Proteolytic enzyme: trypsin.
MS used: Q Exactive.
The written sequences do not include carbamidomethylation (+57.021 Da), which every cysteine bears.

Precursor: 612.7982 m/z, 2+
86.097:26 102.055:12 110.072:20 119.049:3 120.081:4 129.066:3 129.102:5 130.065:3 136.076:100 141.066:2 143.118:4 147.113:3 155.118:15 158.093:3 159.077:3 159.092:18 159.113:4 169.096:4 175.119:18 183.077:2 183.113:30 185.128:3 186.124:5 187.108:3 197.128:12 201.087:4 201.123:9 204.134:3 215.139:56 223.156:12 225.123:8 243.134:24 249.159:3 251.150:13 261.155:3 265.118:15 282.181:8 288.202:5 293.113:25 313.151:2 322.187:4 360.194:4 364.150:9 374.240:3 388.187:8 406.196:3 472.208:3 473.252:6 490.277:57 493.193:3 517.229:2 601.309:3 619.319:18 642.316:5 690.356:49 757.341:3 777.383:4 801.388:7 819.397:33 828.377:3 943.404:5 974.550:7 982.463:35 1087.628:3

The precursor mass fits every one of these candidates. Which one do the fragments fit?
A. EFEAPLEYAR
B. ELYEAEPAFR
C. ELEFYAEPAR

Choice B, ELYEAEPAFR. Matched b and y fragment ions: 1 for A, 9 for B and 3 for C.

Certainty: near certain, 99%
Interpreted peaks:
86.097: L/I immonium
102.055: a1
120.081: F immonium
136.076: Y immonium
158.093: y1-NH3
169.096: internal PA
175.119: y1
183.077: internal EA-H2O
201.087: internal EA
215.139: a2
225.123: b2-H2O
243.134: b2
265.118: internal YE-CO
293.113: internal YE
322.187: y2
364.150: internal YEA
388.187: b3-H2O
406.196: b3
473.252: y4-NH3
490.277: y4
493.193: internal YEAE
517.229: b4-H2O
601.309: y5-H2O
619.319: y5
690.356: y6
801.388: y7-H2O
819.397: y7
982.463: y8